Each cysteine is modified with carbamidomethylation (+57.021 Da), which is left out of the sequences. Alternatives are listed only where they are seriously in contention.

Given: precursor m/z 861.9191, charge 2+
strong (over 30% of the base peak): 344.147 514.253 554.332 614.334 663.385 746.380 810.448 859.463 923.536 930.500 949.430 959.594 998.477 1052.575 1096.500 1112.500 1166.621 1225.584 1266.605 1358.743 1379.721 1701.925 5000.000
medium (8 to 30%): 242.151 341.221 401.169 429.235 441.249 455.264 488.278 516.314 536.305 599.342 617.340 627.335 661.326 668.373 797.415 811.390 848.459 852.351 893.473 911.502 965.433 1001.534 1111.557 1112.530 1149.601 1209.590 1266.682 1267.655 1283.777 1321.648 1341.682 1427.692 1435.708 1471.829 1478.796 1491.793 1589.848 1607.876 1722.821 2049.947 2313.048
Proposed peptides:
  IDDLGLFSYEEFFK, probability 0.90
Modifications: none
Elemental formula: C83H115N15O25
Calculated mass: 1721.8189 Da
Explained intensity: 18%
Bonds covered: 6 of 13
Protein match: EF-hand domain-containing protein (EDS130_LOCUS3446, A0A813QVG9)
Residues: 164-177
Neutral mass: 1721.824 Da
Peak labels: b3 at 344.147, y3 at 441.249, b5 at 514.253, a6 at 599.342, b6 at 627.335, y7 at 949.430, y8 at 1096.500, y9 at 1209.590, y10 at 1266.605, prec at 1722.821
Likely interfering peptide: LQVNVNEIFFDLIR/2 at m/z 860.48, with b2 at 242.151, b3 at 341.221, b4 at 455.264, y4 at 516.314, b5 at 554.332, y5 at 663.385, b6 at 668.373, b7 at 797.415, y6 at 810.448, y7 at 923.536, y8 at 1052.575, y9 at 1166.621, y12 at 1478.796

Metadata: Sample source (organism): Adineta vaga. Sample details: material: whole animal soluble protein extract. Digested with trypsin. Data were collected on timsTOF Pro.